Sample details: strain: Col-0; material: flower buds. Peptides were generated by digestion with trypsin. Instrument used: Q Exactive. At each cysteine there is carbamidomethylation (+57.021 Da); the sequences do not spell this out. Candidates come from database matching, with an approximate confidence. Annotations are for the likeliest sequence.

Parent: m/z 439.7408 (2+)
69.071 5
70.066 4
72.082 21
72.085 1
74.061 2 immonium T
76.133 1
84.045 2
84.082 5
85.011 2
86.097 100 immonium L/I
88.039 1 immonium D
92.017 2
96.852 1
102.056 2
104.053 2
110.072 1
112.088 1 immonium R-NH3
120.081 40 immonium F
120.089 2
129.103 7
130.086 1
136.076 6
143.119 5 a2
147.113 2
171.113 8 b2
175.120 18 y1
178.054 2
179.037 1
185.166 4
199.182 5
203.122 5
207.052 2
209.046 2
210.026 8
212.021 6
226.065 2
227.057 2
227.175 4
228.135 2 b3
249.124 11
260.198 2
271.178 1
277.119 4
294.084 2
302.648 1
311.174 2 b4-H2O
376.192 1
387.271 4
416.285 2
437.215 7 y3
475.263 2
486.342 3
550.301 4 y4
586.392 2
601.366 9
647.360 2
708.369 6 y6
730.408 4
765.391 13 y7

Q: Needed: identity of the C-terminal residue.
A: Arginine (R).

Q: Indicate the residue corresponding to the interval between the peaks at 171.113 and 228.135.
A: The gap is 57.022, which matches glycine (G), residue mass 57.021.

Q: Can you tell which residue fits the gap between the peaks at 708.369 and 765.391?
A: A residue mass of 57.021, that of glycine (G), matches the observed gap of 57.022.

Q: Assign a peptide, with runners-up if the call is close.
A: IGGTIFDR [99%]

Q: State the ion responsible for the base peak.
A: m/z 86.097 is assigned as immonium L/I, that is, the immonium ion of leucine or isoleucine.